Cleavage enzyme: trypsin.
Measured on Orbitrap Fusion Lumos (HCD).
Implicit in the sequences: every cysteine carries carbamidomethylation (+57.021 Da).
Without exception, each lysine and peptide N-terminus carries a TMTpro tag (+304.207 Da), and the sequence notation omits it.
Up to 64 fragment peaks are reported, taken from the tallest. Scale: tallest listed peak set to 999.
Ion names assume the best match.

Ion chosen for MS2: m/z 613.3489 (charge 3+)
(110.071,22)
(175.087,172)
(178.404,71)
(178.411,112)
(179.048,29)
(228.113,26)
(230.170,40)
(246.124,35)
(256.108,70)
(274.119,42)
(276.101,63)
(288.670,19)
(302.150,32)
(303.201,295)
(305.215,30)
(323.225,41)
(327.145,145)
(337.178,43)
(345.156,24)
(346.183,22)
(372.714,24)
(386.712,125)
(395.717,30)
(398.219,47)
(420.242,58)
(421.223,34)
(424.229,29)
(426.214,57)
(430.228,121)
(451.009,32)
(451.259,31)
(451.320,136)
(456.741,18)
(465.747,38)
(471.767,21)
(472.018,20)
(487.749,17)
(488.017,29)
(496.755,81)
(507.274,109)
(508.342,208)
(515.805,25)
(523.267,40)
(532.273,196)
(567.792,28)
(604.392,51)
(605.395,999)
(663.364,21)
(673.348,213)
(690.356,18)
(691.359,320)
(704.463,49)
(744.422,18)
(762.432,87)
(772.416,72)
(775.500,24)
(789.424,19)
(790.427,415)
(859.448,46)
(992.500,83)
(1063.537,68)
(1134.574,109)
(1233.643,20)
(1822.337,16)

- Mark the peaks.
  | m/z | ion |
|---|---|
| 451.320 | y1 +K |
| 508.342 | y2 +G |
| 605.395 | y3 +P |
| 303.201 | y3²⁺ |
| 704.463 | y4 +V |
| 775.500 | y5 +A |
| 420.242 | b1 +D |
| 507.274 | b2 +S |
| 691.359 | b4 +PS |
| 790.427 | b5 +V |
| 992.500 | b6 +W(ox) |
| 1063.537 | b7 +A |
| 1134.574 | b8 +A |
| 1233.643 | b9 +V |
| 673.348 | b4-H2O |
| 772.416 | b5-H2O |
| 663.364 | a4 |
| 762.432 | a5 |
| 246.124 | int. W(ox)A-CO |
| 274.119 | int. W(ox)A |
| 302.150 | int. VW(ox) |
| 345.156 | int. W(ox)AA |
| 305.215 | intact tag |

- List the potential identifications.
  DSPSVW(ox)AAVPGK (prob. 0.90)

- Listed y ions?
  y1, y2, y3, y4 and y5.

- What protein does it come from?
  Profilin-1 (PFN1, P07737), residues 27 to 38.